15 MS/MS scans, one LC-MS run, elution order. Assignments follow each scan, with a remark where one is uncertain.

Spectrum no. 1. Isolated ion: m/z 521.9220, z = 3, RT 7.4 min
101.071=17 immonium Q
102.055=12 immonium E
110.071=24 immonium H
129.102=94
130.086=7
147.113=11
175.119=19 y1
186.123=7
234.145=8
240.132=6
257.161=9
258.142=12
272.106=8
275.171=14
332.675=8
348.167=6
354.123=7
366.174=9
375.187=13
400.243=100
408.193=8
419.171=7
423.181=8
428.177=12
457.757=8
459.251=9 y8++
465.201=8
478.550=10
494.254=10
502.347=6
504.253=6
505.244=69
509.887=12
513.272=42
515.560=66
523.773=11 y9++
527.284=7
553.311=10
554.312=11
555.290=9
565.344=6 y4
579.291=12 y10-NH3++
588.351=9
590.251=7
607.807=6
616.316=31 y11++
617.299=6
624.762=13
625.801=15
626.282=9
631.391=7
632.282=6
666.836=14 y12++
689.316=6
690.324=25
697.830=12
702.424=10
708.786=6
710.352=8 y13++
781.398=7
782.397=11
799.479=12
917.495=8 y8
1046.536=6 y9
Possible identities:
- GSSTGQEGGTHYVKR: confident, 99%

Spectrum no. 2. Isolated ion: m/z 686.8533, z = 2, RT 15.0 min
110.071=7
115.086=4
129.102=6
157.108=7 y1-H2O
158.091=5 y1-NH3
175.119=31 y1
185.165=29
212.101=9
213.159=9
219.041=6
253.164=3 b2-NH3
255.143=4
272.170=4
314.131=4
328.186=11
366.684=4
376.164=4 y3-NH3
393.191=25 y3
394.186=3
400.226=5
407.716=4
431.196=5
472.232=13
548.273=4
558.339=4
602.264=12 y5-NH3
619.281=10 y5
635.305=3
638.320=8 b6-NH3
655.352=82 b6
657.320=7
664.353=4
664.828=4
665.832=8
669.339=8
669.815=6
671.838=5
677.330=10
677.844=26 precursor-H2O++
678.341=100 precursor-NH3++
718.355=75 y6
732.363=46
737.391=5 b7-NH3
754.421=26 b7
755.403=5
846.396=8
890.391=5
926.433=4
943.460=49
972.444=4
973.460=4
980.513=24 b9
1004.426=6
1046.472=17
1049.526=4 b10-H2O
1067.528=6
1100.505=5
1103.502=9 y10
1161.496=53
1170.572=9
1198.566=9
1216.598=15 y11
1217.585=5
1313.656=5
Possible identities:
- RIVNGDVPESMR: confident, 99%
Likely interfering peptide: VIDCPNPSSGQTR, charge 2, m/z 687.33; its peaks: b2 213.16, b3 328.19, b4 431.20, y7 732.36, y9 943.46, y10 1046.47, y11 1161.50

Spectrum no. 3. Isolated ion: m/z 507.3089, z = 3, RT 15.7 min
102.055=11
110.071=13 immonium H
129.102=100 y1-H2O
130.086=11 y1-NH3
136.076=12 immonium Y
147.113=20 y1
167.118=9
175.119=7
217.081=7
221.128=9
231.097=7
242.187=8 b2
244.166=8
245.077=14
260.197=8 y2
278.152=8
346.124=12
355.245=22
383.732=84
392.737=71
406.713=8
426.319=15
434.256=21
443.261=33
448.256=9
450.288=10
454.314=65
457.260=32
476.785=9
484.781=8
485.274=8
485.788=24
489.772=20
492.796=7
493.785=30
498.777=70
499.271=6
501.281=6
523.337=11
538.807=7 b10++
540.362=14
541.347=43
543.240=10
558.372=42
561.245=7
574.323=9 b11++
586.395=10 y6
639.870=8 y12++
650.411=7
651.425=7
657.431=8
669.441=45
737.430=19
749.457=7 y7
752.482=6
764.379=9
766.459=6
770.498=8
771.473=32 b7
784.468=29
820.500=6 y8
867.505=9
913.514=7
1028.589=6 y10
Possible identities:
- LKHLHAAYAAAIIK: fairly confident, 90%

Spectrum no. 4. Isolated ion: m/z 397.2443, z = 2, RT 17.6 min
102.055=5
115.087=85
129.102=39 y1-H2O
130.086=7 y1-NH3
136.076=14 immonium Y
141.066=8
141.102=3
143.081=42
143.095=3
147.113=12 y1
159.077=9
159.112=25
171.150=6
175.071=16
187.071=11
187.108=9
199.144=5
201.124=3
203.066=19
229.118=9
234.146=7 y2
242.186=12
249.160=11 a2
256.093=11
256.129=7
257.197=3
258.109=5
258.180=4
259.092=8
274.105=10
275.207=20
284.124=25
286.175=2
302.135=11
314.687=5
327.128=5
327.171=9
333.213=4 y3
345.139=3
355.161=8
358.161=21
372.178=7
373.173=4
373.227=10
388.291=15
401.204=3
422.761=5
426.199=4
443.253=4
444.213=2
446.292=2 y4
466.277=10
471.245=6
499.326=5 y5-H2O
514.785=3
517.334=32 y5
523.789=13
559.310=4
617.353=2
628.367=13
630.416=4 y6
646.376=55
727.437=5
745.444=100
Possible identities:
- YIAIVSK: tentative, 45%
- YIALVSK: tentative, 45%
The I/L forms fit the peaks equally well.
Likely interfering peptide: AADSVVEELKK, charge 3, m/z 396.89; its peaks: b2 143.08, b3 258.11, y2 275.21, b4 345.14, y3 388.29, y5 646.38, y6 745.44

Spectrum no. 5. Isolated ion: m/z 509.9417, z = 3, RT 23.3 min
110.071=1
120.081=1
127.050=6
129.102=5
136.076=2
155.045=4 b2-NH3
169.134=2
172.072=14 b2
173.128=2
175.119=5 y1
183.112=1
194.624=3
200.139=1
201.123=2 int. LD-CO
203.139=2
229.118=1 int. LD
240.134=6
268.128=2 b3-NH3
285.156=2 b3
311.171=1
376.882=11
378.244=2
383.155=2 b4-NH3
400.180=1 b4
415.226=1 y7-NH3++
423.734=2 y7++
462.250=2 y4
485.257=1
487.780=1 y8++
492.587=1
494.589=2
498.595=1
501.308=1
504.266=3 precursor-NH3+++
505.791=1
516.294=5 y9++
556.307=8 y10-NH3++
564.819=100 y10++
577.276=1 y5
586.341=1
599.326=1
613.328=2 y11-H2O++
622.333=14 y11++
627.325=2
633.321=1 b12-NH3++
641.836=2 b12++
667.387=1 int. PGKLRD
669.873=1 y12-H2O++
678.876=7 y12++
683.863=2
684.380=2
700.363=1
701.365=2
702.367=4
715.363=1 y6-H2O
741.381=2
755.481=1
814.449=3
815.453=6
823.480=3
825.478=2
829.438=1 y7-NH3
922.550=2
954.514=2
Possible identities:
- GNLDPGKLRDCIAR: confident, 99%

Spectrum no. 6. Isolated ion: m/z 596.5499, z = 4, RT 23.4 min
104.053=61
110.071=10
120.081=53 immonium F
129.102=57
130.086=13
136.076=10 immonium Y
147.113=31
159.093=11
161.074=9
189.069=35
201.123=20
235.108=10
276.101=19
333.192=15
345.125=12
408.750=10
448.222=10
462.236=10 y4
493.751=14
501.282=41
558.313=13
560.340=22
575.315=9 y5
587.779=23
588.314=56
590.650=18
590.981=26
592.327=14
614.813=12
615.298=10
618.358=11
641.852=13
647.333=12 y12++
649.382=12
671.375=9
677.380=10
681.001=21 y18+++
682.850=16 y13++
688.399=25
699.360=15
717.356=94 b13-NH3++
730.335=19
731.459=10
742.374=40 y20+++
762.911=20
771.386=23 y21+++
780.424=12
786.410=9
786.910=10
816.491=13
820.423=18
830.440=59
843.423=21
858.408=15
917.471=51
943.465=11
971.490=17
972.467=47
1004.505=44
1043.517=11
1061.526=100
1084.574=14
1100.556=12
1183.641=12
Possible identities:
- ASAIQRNDYAGFRTAADLGETR: fairly confident, 90%
Likely interfering peptide: MGSSLESPAWK, charge 2, m/z 596.79; its peaks: y1 147.11, b2 189.07, b3 276.10, y2 333.19, y4 501.28, y5 588.31, y7 830.44, y8 917.47, y9 1004.51, y10 1061.53

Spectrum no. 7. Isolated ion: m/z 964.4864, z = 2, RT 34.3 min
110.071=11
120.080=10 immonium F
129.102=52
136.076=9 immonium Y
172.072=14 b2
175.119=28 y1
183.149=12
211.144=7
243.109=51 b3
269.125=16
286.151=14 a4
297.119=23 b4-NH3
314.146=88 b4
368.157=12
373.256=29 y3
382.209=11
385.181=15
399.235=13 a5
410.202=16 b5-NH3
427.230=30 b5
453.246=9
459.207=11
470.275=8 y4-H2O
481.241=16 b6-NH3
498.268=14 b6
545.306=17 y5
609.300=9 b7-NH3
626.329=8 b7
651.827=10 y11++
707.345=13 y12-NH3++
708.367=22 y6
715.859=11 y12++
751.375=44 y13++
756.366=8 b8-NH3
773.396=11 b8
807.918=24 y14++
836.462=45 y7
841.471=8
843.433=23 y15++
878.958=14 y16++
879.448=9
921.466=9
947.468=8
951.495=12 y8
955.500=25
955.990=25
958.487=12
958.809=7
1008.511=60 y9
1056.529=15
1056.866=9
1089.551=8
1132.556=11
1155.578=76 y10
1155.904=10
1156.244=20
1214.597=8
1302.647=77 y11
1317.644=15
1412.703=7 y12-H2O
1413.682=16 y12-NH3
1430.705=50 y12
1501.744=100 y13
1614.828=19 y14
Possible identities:
- GNAAIAQFFGDKYGDVVR: confident, 99%

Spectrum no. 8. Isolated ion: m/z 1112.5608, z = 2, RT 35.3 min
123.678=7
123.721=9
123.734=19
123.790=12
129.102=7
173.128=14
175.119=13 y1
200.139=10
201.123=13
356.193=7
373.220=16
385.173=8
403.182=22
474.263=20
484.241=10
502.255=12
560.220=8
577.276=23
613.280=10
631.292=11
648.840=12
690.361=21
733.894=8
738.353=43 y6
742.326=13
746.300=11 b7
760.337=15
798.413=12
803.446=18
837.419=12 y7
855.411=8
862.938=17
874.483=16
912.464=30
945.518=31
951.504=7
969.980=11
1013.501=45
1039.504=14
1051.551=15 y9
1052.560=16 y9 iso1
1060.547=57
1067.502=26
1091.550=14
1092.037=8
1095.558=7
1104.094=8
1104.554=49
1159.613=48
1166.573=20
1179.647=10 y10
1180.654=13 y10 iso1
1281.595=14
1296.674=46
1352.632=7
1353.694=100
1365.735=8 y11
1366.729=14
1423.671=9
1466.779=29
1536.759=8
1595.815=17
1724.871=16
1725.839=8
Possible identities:
- MIAADEDIWKTLVPEEAHR: fairly confident, 90%

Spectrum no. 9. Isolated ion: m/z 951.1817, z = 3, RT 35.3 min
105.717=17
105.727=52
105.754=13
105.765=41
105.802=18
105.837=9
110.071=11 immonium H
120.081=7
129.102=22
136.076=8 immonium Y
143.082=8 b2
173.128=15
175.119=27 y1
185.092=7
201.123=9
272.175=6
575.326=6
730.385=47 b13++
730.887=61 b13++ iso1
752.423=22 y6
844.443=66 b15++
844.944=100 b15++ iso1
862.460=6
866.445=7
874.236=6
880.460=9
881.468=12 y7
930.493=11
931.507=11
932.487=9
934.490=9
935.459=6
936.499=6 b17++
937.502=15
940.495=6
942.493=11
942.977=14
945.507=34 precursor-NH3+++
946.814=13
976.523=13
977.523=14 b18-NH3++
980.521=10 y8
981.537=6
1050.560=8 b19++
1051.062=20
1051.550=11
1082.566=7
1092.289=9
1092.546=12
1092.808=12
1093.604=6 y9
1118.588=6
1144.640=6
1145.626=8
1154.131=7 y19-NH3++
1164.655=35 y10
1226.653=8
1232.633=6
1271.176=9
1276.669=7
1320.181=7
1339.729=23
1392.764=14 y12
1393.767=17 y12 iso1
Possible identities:
- AALQGSYIVRREDIDAIVEPVLMHR: fairly confident, 90%

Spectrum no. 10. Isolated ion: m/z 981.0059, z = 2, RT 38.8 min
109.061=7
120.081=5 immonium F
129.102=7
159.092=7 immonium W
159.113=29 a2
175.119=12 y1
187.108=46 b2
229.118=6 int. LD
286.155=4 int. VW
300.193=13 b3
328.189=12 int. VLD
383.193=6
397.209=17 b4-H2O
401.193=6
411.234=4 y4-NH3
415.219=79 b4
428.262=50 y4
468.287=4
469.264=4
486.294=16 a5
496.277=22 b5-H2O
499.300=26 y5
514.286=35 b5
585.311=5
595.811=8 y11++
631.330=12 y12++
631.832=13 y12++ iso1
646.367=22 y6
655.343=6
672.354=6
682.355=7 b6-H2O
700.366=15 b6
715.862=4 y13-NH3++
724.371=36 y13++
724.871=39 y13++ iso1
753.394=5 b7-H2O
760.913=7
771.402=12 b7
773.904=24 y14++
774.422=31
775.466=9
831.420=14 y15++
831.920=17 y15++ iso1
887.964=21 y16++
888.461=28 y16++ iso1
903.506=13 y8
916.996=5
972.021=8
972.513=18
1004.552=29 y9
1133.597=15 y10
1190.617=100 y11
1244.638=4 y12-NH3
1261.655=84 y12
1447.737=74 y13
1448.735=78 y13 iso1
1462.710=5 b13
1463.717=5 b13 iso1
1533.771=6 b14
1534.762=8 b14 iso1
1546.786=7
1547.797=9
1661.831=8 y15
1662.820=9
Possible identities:
- SVLDVWAGETEKFAPGVR: fairly confident, 90%

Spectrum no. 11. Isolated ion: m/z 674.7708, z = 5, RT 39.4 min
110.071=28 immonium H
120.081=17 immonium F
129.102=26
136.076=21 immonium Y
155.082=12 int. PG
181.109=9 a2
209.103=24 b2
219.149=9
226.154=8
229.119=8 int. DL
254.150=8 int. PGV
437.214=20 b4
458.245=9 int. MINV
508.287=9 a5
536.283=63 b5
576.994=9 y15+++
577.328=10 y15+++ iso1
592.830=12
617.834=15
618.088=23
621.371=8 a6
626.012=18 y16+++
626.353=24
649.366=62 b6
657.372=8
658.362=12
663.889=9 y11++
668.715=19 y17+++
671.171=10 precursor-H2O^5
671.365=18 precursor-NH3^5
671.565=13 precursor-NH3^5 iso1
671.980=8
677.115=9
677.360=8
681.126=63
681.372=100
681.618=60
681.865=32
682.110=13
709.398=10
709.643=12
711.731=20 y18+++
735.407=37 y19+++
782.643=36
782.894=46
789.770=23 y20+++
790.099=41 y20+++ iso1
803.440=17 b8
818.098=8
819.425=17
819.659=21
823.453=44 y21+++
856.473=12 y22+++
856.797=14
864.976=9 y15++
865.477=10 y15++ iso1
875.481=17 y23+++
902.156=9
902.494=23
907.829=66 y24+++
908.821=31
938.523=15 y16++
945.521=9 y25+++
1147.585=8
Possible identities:
- HADLVLPGVTYAEKFGTMINVTGRIQRLNR: fairly confident, 90%

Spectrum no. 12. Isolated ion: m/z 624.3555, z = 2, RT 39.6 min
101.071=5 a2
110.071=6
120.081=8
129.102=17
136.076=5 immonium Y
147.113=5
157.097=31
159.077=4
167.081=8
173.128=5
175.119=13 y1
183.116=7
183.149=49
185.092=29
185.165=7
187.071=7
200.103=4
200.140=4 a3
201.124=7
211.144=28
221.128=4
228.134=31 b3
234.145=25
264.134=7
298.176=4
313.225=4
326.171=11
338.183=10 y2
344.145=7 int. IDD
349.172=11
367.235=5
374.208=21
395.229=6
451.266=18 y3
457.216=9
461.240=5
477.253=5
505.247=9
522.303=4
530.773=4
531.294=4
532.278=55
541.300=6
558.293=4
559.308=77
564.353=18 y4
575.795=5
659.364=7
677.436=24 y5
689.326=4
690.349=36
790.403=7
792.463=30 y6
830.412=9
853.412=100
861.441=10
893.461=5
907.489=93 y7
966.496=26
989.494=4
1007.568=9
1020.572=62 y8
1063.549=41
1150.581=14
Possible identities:
- AGVIDDLILYR: confident, 99%

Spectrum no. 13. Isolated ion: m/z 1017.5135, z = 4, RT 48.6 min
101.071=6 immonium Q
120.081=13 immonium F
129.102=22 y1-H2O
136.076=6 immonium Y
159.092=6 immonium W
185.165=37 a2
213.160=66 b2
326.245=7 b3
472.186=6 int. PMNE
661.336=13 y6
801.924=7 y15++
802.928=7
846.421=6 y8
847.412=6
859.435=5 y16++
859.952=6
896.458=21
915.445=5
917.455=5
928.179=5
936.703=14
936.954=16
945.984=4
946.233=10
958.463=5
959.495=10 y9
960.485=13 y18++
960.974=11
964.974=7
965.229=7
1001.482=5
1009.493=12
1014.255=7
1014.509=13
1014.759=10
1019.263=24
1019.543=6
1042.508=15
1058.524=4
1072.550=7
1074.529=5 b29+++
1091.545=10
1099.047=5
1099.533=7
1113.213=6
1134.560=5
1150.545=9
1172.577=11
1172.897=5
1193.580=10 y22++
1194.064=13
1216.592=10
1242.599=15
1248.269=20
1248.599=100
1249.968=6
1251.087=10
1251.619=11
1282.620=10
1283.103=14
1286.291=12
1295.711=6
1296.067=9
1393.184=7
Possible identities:
- LVIPMNEGPFGKWVISCIYSDDGGKSWKLGQPTANMK: fairly confident, 90%

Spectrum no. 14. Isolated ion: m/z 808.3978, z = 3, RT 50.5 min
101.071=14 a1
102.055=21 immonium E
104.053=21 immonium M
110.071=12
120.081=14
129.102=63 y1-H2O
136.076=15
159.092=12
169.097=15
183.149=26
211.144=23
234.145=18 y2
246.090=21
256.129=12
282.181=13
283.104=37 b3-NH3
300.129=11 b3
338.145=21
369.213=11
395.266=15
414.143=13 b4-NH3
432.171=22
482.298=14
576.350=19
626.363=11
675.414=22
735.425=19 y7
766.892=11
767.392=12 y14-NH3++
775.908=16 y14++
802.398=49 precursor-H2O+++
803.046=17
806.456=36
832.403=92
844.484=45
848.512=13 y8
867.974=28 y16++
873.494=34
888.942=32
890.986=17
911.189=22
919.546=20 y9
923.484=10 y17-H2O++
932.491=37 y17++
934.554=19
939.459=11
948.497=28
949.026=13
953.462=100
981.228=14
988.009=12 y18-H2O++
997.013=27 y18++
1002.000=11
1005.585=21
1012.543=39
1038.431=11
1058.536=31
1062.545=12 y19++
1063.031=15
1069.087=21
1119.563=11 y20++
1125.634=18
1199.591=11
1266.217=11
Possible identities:
- QGNMEEALQDMEKALSLTSISK: fairly confident, 90%

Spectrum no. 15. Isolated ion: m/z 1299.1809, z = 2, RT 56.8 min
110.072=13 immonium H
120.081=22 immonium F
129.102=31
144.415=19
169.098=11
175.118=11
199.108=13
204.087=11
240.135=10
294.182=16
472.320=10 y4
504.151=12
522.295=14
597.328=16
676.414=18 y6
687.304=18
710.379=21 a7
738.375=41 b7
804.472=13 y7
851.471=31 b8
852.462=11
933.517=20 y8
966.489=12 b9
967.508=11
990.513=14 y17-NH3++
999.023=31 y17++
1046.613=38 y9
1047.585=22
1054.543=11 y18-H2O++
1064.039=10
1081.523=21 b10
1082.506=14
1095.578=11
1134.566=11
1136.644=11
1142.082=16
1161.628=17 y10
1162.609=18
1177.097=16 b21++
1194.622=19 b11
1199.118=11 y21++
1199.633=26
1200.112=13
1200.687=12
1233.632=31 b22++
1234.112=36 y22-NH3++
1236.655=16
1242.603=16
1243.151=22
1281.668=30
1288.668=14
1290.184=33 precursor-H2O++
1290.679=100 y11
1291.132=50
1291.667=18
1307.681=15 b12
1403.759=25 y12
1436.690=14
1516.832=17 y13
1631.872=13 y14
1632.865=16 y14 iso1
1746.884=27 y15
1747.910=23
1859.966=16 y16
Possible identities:
- LSIGTEHIDDILEDLEQGFRAIL: confident, 99%

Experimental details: Taxon: Akkermansia muciniphila ATCC BAA-835. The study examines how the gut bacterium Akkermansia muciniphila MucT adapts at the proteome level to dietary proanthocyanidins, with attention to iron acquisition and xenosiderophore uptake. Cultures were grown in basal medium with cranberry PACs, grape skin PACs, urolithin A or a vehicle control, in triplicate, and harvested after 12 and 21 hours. Recorded for this sample: strain: MucT (ATCC BAA-835); material: cells; medium: basal medium; treatment: vehicle control; time: 21 h. Proteins were subjected to digestion with trypsin. Acquired on Orbitrap Exploris 480 with HCD.